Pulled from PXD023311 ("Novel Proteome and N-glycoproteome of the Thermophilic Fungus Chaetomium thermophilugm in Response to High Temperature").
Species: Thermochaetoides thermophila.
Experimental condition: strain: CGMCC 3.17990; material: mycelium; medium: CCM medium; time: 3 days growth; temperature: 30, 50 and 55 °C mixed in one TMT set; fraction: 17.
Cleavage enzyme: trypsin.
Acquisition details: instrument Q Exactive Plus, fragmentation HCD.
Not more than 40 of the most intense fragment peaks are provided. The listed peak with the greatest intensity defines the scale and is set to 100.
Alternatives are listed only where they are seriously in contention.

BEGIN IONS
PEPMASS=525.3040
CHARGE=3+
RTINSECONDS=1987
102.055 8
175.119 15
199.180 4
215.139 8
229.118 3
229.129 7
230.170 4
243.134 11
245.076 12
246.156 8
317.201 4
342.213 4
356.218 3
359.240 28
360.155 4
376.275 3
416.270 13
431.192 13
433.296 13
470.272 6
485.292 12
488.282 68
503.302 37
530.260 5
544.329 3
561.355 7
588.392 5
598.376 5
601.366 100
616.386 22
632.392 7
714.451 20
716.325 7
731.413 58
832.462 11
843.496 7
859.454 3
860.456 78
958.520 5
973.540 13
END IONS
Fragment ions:
175.12  y1 +R
246.16  y2 +A
359.24  y3 +I
488.28  y4 +E
601.37  y5 +I
714.45  y6 +I
843.50  y7 +E
958.52  y8 +D
317.20  b1 +[TMT6plex]-S
416.27  b2 +V
503.30  b3 +S
616.39  b4 +L
731.41  b5 +D
860.46  b6 +E
973.54  b7 +I
229.13  y2-NH3
342.21  y3-NH3
470.27  y4-H2O
485.29  b3-H2O
598.38  b4-H2O
588.39  a4
832.46  a6
215.14  int EI-CO
229.12  int LD
243.13  int EI
245.08  int DE
356.22  int EII
102.06  E immonium
230.17  whole tag
Matches:
- [TMT6plex]-SVSLDEIIEIAR | 99%
Formula: C66[13C]4H121N16[15N]O23; Theoretical neutral mass: 1572.8926 Da; Precursor mass error: -1.5 ppm; Backbone bonds with an ion: 11 of 11; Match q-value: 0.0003; Protein's organism: Chaetomium thermophilum; Precursor neutral mass: 1572.890 Da; Order not shown by the fragments: none